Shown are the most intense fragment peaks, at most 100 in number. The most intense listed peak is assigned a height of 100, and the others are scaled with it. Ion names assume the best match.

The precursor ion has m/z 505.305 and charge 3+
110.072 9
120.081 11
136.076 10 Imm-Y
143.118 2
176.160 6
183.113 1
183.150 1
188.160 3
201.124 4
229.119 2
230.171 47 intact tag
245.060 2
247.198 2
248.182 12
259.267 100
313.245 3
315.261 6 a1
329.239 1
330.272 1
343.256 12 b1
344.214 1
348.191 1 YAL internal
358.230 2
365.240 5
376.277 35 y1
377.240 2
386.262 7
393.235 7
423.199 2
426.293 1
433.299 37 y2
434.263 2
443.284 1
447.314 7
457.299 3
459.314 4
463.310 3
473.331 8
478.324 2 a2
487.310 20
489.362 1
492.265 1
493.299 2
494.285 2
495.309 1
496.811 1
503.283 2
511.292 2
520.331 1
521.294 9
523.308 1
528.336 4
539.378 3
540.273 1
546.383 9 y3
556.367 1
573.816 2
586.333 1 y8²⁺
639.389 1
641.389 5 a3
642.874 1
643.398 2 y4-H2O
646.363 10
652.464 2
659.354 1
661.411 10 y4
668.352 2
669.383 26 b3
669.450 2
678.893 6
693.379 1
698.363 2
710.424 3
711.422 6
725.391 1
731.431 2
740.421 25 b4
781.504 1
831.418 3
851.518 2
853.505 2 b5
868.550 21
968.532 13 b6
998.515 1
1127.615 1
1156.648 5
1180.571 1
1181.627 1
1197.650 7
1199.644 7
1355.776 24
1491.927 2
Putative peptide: (+229.16)-IYYALDLGK(+229.16)
Posterior probability: 99%
PTMs: a TMT 6/10/11-plex tag on the N-terminus and a TMT 6/10/11-plex tag on K9; Theoretical neutral mass: 1512.8958 Da; Share of listed intensity explained: 39%; Protein match: UPF0354 protein YtpQ (ytpQ, O34496); Residues whose order the peaks leave open: none

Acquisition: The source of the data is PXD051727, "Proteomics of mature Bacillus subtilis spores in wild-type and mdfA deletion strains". Sample source (organism): Bacillus subtilis PY79. Experimental condition: strain: PY79; material: mature spores; extract: high pH reversed-phase peptide fraction; fraction: 6. Digestion protease: trypsin. MS used: Orbitrap Fusion.